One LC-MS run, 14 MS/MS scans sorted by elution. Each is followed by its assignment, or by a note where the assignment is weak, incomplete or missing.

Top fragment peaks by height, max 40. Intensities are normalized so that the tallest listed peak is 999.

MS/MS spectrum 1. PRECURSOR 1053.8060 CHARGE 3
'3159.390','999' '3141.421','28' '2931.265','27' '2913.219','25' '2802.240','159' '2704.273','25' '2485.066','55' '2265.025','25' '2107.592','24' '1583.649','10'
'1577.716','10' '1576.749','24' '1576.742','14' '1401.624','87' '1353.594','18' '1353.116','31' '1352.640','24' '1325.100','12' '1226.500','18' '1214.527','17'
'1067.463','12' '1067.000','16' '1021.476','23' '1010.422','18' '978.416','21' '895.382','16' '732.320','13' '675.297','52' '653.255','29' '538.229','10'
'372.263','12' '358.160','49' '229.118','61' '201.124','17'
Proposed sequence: VEEPGYGYDQQTSEPTSLESGTQHS[Phospho]PKK
P(correct): 0.60
Runners-up: VEEPGYGYDQQTSEPTSLES[Phospho]GTQHSPKK - 0.10; VEEPGYGYDQQTSEPTSLESGT[Phospho]QHSPKK - 0.05; VEEPGYGYDQQTSEPTS[Phospho]LESGTQHSPKK - 0.05; something unlisted - 0.20
The fragments leave the site open.
Peak identities (top candidate):
201.124 a2+
229.118 b2+
358.160 b3+
372.263 y3+
538.229 internal-PGYGY
653.255 internal-PGYGYD
675.297 b6+
732.320 b7+
895.382 b8+
1010.422 b9+
1214.527 y21++
1352.640 y25-H3PO4++
1353.116 y24++
1401.624 y25++
1576.742 y14+
1583.649 b14+
2265.025 y20+
2485.066 y22+
2704.273 y25-H3PO4+
2802.240 y25+
2913.219 y26-H2O+
2931.265 y26+
3159.390 parent+

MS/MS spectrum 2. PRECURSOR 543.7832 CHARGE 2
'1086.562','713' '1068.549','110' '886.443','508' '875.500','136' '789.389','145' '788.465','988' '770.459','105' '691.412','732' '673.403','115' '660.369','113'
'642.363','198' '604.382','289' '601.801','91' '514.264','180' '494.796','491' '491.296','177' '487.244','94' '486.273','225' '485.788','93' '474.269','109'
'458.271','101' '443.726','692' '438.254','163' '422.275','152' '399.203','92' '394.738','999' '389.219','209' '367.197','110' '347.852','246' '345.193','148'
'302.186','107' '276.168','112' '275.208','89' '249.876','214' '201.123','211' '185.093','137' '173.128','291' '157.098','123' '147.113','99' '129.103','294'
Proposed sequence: LSPSLS[Phospho]FKK
P(correct): 0.98
Runners-up: none
Formula: C47H80N11O16P; Backbone bonds with an ion: 6 of 8; Residues whose order the peaks leave open: S4-S6
Peak identities:
129.103 y1-H2O+
147.113 y1+
157.098 internal-SP-CO
173.128 a2+
185.093 internal-SP
201.123 b2+
275.208 y2+
367.197 b4-H2O+
394.738 y7-H3PO4++
422.275 y3+
438.254 y8-H3PO4++
443.726 y7++
487.244 y8++
491.296 y4-H3PO4+
494.796 parent-H3PO4++
604.382 y5-H3PO4+
691.412 y6-H3PO4+
788.465 y7-H3PO4+
789.389 y6+
875.500 y8-H3PO4+
886.443 y7+
1086.562 parent+

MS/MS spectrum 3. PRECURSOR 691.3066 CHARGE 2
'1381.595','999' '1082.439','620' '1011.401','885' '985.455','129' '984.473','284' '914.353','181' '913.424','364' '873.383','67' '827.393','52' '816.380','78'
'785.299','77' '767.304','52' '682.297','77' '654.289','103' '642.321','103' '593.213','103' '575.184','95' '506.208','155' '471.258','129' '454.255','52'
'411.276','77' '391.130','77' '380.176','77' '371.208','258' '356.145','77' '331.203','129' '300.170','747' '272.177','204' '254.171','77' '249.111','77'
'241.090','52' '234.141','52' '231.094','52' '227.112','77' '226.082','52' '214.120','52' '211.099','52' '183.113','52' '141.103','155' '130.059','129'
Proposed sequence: LWAPEESAS[Phospho]PSK
P(correct): 0.95
Runners-up: none
Formula: C58H89N14O23P; Backbone bonds with an ion: 6 of 11; Residues whose order the peaks leave open: L1-W2, E6-S9, S11-K12
Peak identities:
234.141 y2+
272.177 a2+
300.170 b2+
331.203 y3+
356.145 internal-PEE
371.208 b3+
471.258 y5-H3PO4+
506.208 y9++
642.321 parent-H3PO4++
682.297 parent-H2O++
767.304 y7-H2O+
785.299 y7+
816.380 y8-H3PO4+
913.424 y9-H3PO4+
914.353 y8+
984.473 y10-H3PO4+
1011.401 y9+
1082.439 y10+
1381.595 parent+

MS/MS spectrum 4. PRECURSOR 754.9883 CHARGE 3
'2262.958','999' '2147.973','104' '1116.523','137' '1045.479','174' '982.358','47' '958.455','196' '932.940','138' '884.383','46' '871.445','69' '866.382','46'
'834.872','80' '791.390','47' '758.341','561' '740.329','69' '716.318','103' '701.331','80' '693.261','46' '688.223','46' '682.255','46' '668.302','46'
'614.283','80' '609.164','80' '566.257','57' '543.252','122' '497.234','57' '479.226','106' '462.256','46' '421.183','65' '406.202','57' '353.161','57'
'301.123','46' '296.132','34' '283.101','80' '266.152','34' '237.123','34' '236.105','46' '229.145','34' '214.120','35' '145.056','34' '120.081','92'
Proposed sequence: SGSS[Phospho]PVSSGSSFASSLGSAHGSDK
P(correct): 0.70
Runners-up: SGS[Phospho]SPVSSGSSFASSLGSAHGSDK - 0.15; S[Phospho]GSSPVSSGSSFASSLGSAHGSDK - 0.05
The fragments leave the site open.
Peak identities (top candidate):
120.081 immonium F
296.132 internal-SAH
497.234 b6-H3PO4+
543.252 y5+
614.283 y6+
682.255 b7+
701.331 y7+
740.329 y8-H2O+
758.341 y8+
834.872 y18++
932.940 y20++
958.455 y10+
982.358 b11-H2O+
1045.479 y11+
1116.523 y12+
2262.958 parent+

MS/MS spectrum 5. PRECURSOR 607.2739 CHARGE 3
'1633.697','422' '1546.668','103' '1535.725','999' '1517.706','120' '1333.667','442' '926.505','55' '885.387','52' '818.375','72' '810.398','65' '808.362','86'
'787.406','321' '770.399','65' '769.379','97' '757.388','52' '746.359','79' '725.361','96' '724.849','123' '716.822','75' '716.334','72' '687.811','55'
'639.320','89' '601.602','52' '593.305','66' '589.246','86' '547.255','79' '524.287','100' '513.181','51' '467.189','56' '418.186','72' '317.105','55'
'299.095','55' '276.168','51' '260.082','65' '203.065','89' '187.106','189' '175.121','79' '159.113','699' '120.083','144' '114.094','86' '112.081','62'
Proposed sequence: SVSDGGFERPPS[Phospho]FTTR
P(correct): 0.90
Runners-up: SVSDGGFERPPSFT[Phospho]TR - 0.05
The fragments leave the site open.
Formula: C75H115N22O29P; Backbone bonds with an ion: 8 of 15; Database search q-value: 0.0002; Residues whose order the peaks leave open: S1-V2, G6-R9, P10-S12, F13-T14
Peak identities (top candidate):
120.083 immonium F
159.113 a2+
175.121 y1+
187.106 b2+
203.065 internal-SD
276.168 y2+
524.287 y4+
593.305 y5-H3PO4+
601.602 parent-NH3+++
687.811 y11++
716.334 y12++
724.849 y13-H3PO4++
787.406 y7-H3PO4+
808.362 y14-H2O++
885.387 y7+
1333.667 y12-H3PO4+
1535.725 y14-H3PO4+
1546.668 y13+
1633.697 y14+

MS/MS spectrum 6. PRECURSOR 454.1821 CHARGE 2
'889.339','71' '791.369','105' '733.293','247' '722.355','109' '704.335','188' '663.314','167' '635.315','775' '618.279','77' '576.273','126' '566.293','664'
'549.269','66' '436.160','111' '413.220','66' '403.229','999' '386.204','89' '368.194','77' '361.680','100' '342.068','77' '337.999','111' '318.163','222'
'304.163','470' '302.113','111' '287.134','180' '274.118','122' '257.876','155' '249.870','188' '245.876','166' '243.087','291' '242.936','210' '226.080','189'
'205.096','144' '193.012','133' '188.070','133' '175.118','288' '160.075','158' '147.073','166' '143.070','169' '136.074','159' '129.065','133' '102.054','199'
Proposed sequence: SSS[Phospho]YVER
P(correct): 0.99
Runners-up: none
Formula: C34H55N10O17P; Backbone bonds with an ion: 5 of 6; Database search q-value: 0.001; Residues whose order the peaks leave open: none
Peak identities:
102.054 immonium E
136.074 immonium Y
175.118 y1+
287.134 y2-NH3+
304.163 y2+
318.163 y5-H3PO4++
342.068 b3+
361.680 y6-H3PO4++
386.204 y3-NH3+
403.229 y3+
549.269 y4-NH3+
566.293 y4+
635.315 y5-H3PO4+
722.355 y6-H3PO4+
733.293 y5+

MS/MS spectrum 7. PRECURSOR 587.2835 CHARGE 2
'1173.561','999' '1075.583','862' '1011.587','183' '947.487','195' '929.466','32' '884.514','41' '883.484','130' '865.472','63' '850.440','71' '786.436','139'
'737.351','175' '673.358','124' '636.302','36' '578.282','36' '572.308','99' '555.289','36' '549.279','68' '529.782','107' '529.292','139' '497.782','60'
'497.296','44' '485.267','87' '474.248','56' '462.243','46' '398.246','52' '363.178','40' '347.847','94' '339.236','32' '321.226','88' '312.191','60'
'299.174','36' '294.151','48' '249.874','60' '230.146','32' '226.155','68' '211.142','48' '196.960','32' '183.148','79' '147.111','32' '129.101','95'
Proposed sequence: KPLTSSVS[Phospho]M[Oxidation]K
P(correct): 0.80
Runners-up: KPLTSS[Phospho]VSM[Oxidation]K - 0.10
The fragments leave the site open.
Peak identities (top candidate):
129.101 y1-H2O+
147.111 y1+
226.155 b2+
294.151 y2+
312.191 internal-PLT
321.226 b3-H2O+
339.236 b3+
462.243 y4-H3PO4+
474.248 y9-H3PO4++
549.279 y5-H3PO4+
578.282 parent-H2O++
636.302 y6-H3PO4+
737.351 y7-H3PO4+
850.440 y8-H3PO4+
929.466 b9-H3PO4+
947.487 y9-H3PO4+
1173.561 parent+

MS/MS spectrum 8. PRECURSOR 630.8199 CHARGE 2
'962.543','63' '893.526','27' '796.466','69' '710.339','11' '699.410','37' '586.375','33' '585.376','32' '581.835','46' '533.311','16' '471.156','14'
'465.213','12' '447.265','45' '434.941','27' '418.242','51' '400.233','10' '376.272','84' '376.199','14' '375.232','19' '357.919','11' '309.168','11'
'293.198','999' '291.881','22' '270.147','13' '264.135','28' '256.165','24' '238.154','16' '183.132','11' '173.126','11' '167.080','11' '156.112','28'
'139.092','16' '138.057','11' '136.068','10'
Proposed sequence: SLS[Phospho]PPNPLTVR
P(correct): 0.90
Runners-up: S[Phospho]LSPPNPLTVR - 0.10
The fragments leave the site open.
Formula: C52H90N15O19P; Backbone bonds with an ion: 5 of 10; Residues whose order the peaks leave open: S1-S3, P7-L8, T9-R11
Peak identities (top candidate):
173.126 a2+
270.147 b3-H3PO4+
375.232 y3+
447.265 y8++
581.835 parent-H3PO4++
585.376 y5+
699.410 y6+
796.466 y7+
893.526 y8+
962.543 y9-H3PO4+

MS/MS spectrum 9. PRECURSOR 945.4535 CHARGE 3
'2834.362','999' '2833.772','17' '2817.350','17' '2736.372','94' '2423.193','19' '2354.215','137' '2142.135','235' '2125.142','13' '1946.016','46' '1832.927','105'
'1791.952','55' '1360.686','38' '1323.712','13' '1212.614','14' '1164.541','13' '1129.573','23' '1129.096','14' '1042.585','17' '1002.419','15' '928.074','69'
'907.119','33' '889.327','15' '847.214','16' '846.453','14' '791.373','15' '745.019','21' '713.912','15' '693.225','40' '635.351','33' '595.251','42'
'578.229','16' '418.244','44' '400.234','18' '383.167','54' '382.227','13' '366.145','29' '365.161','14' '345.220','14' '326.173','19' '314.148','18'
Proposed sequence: AGANS[Phospho]PDPVISTQRPVSNVNDEFLAR
P(correct): 0.90
Runners-up: none
Formula: C117H189N36O44P; Backbone bonds with an ion: 7 of 25; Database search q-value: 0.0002; Residues whose order the peaks leave open: A1-N4, P6-D7, P8-V9, S11-R14, P15-D21, E22-R26
Peak identities:
314.148 b4+
383.167 b5-H3PO4+
595.251 b7-H3PO4+
635.351 y5+
693.225 b7+
791.373 b9-H3PO4+
1360.686 y12+
1832.927 y16+
1946.016 y17+
2142.135 y19+
2354.215 y21+
2834.362 parent+

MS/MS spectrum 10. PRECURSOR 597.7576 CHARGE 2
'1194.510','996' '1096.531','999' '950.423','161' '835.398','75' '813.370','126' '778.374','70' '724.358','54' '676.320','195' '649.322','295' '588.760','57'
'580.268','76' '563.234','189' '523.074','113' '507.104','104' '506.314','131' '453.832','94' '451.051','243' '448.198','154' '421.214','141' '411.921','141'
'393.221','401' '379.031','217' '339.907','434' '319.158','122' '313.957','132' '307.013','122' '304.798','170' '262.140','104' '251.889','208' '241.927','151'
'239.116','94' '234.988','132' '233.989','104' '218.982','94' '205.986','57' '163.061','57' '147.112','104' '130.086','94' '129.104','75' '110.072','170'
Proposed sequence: S[Phospho]LTHIDEGDK
P(correct): 0.80
Runners-up: SLT[Phospho]HIDEGDK - 0.20
The fragments leave the site open.
Peak identities (top candidate):
110.072 immonium H
130.086 y1-NH3+
147.112 y1+
262.140 y2+
319.158 y3+
421.214 b4-H3PO4+
448.198 y4+
563.234 y5+
588.760 parent-H2O++
649.322 b6-H3PO4+
676.320 y6+
778.374 b7-H3PO4+
813.370 y7+
835.398 b8-H3PO4+
950.423 b9-H3PO4+

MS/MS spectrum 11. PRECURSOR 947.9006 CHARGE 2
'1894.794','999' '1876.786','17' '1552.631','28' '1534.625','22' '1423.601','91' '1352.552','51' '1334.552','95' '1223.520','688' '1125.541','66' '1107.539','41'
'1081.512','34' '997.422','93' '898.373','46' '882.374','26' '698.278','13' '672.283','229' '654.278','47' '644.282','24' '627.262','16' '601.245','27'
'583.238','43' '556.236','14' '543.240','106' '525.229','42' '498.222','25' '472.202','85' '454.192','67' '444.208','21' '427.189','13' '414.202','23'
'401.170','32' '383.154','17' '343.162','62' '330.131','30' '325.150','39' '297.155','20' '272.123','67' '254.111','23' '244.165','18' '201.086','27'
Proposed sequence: EAAAEAEPEPTTDATS[Phospho]PK
P(correct): 0.85
Runners-up: EAAAEAEPEPTTDAT[Phospho]SPK - 0.10
The fragments leave the site open.
Formula: C75H120N19O36P; Backbone bonds with an ion: 10 of 17; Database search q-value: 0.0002; Residues whose order the peaks leave open: E1-A2, P8-E9, P10-T12, A14-S16, P17-K18
Peak identities (top candidate):
201.086 b2+
244.165 y2+
254.111 b3-H2O+
272.123 b3+
325.150 b4-H2O+
330.131 internal-EAE
343.162 b4+
444.208 a5+
454.192 b5-H2O+
472.202 b5+
525.229 b6-H2O+
543.240 b6+
583.238 y5+
644.282 a7+
654.278 b7-H2O+
672.283 b7+
698.278 y6+
882.374 y8-H2O+
898.373 b9+
997.422 y9+
1125.541 y11-H3PO4+
1223.520 y11+
1334.552 y12-H2O+
1352.552 y12+
1423.601 y13+
1534.625 y14-H2O+
1552.631 y14+
1894.794 parent+

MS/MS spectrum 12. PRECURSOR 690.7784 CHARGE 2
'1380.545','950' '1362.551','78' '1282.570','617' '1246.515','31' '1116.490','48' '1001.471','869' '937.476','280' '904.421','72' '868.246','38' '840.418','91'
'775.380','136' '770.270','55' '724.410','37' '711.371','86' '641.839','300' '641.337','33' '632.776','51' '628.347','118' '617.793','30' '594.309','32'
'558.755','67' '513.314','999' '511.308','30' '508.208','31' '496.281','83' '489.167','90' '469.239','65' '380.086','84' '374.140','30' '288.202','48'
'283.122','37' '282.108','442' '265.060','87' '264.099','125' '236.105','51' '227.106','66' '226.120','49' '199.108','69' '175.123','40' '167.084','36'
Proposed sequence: S[Phospho]PDPEM[Oxidation]DPQLR
P(correct): 0.99
Runners-up: none
Formula: C53H86N15O24PS; Backbone bonds with an ion: 7 of 10; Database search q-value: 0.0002; Residues whose order the peaks leave open: S1-P2, P8-Q9, L10-R11
Peak identities:
167.084 b2-H3PO4+
226.120 internal-PQ
265.060 b2+
282.108 b3-H3PO4+
288.202 y2+
374.140 internal-PEM[Oxidation]
380.086 b3+
489.167 internal-DPEM[Oxidation]
496.281 y4-NH3+
508.208 b5-H3PO4+
513.314 y4+
558.755 y9++
628.347 y5+
770.270 b7-H3PO4+
775.380 y6+
840.418 y7-CH4SO+
868.246 b7+
904.421 y7+
937.476 y8-CH4SO+
1001.471 y8+
1116.490 y9+
1380.545 parent+

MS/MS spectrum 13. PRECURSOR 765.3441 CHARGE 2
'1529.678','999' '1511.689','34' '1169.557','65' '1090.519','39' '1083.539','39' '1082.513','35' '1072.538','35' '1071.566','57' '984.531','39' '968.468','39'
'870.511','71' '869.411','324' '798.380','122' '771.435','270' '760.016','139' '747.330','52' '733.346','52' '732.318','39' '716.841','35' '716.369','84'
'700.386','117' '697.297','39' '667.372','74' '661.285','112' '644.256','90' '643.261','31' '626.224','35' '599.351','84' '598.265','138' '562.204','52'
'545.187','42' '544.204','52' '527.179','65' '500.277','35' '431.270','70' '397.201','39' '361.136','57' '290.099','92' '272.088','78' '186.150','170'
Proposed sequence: SSDASNVATVS[Phospho]GGIGK
P(correct): 0.99
Runners-up: none
Formula: C58H101N18O28P; Backbone bonds with an ion: 7 of 15; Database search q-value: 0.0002; Residues whose order the peaks leave open: S1-D3, T9-V10, S11-K16
Peak identities:
272.088 b3-H2O+
290.099 b3+
361.136 b4+
500.277 y6-H3PO4+
544.204 b6-H2O+
545.187 b6-NH3+
562.204 b6+
598.265 y6+
599.351 y7-H3PO4+
643.261 b7-H2O+
644.256 b7-NH3+
661.285 b7+
700.386 y8-H3PO4+
716.369 parent-H3PO4++
732.318 b8+
771.435 y9-H3PO4+
798.380 y8+
869.411 y9+
870.511 y10-H3PO4+
968.468 y10+
984.531 y11-H3PO4+
1071.566 y12-H3PO4+
1082.513 y11+
1169.557 y12+

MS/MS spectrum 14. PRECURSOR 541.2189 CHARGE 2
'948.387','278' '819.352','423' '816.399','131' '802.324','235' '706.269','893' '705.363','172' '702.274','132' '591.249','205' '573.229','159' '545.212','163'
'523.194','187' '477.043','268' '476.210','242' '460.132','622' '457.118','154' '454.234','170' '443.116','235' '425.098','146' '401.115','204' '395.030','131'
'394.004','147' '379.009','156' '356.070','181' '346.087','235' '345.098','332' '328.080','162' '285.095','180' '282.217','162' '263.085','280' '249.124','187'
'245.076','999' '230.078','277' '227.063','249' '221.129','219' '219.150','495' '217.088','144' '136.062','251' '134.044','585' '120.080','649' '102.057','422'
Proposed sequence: FVNDDDIED
P(correct): 0.99
Runners-up: none
Formula: C45H64N10O21; Backbone bonds with an ion: 5 of 8; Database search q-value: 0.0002; Residues whose order the peaks leave open: F1-D4
Peak identities:
120.080 immonium F
134.044 y1+
219.150 a2+
230.078 internal-ND
245.076 y2-H2O+
263.085 y2+
346.087 internal-DDD
460.132 internal-NDDD
476.210 b4+
573.229 b5-H2O+
591.249 b5+
706.269 b6+
802.324 b7-NH3+
819.352 b7+
948.387 b8+

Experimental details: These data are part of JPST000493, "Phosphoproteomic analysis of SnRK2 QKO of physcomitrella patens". The study looks for phosphoproteins that act downstream of SnRK2 protein kinases in abscisic acid (ABA) signalling in the moss Physcomitrella patens. Phosphoproteomes of a SnRK2 quadruple knockout mutant were measured by label-free LC-MS/MS, presumably alongside wild type. Experimental condition: organism: Physcomitrella patens. Digestion protease: trypsin. MS/MS acquired on TripleTOF 5600.